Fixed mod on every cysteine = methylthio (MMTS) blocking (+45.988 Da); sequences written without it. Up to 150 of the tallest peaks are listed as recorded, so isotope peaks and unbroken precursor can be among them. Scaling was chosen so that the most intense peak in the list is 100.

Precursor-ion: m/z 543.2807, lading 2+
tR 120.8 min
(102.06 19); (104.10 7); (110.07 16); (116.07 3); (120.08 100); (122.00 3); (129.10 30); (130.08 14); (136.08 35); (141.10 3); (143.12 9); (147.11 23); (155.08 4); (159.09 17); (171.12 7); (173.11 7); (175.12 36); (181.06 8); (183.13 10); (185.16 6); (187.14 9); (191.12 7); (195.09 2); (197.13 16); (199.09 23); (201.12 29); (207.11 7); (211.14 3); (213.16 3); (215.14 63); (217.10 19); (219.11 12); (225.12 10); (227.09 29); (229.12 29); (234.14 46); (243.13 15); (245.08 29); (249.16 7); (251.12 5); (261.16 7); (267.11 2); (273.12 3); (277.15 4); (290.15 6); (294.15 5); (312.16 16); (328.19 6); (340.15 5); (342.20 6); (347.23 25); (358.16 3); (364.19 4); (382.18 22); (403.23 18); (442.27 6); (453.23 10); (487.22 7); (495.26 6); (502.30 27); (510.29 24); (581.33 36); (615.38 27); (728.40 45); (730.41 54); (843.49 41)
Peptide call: EDIFAYLSK
Certainty: 98%
Precursor error: +2.5 ppm
Bonds covered: 6 of 8
Species: Gallus gallus
Fragment assignments:
120.08  imm(F)
234.14  y2
728.40  y6
581.33  y5
136.08  imm(Y)
347.23  y3
510.29  y4
147.11  y1
382.18  internal-FAY
102.06  a1
487.22  b4-H2O
495.26  internal-IFAY
340.15  b3-H2O
364.19  internal-YLS
358.16  b3
Probable second peptide in the scan: EIIDLVLDR [z=2] - y1 175.12, b2 243.13, y2 290.15, y3 403.23, y4 502.30, y5 615.38, y6 730.41, y7 843.49

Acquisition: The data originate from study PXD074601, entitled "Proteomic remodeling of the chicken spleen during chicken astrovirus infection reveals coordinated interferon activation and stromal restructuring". Organism: Gallus gallus. The peptides result from digestion with trypsin. The peptides were measured on Q Exactive.